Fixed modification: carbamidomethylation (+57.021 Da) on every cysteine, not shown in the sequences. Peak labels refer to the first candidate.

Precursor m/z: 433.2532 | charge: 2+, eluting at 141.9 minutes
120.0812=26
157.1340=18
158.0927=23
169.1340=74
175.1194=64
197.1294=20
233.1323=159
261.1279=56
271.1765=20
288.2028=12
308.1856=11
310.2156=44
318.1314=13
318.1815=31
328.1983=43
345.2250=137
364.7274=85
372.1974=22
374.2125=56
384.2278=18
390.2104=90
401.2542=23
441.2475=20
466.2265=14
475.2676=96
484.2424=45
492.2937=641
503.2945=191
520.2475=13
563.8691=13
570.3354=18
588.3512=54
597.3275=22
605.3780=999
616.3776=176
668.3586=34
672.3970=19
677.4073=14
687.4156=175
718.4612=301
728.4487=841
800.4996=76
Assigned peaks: {"imm. F": 120.0812, "y1-NH3": 158.0927, "y1": 175.1194, "b2-CH4SO": 197.1294, "a2": 233.1323, "b2": 261.1279, "y2-NH3": 271.1765, "y2": 288.2028, "b3-CH4SO": 310.2156, "int. LFG": 318.1815, "y3-NH3": 328.1983, "y3": 345.2250, "b3": 374.2125, "precursor-CH4SO²⁺": 401.2542, "y4-NH3": 475.2676, "y4": 492.2937, "y5-NH3": 588.3512, "y5": 605.3780, "y6": 718.4612}
Sequence: M[Oxidation]LLFGLR
Posterior probability: 99%
PTMs: oxidation on M1; Chemical formula: C40H68N10O9S; Theoretical neutral mass: 864.4891 Da; Precursor mass error: +3.1 ppm; Explained intensity: 58%; Cleavages seen: 6 of 6; Precursor neutral mass: 864.492 Da; Order not shown by the fragments: none

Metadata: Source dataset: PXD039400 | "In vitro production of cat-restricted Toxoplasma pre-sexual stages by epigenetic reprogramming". The study covers Homo sapiens and Toxoplasma gondii RH. The sample: strain: RH AP2XII-1 mAID / AP2XI-2 mAID; material: infected human foreskin fibroblast cells; genotype: AP2XII-1 and AP2XI-2 conditional double knockdown (auxin-inducible degron); treatment: indole-3-acetic acid (AP2 depletion); time: 48 h; medium: DMEM with 10% fetal bovine serum. Proteins were subjected to digestion with trypsin. The peptides were measured on Q Exactive HF.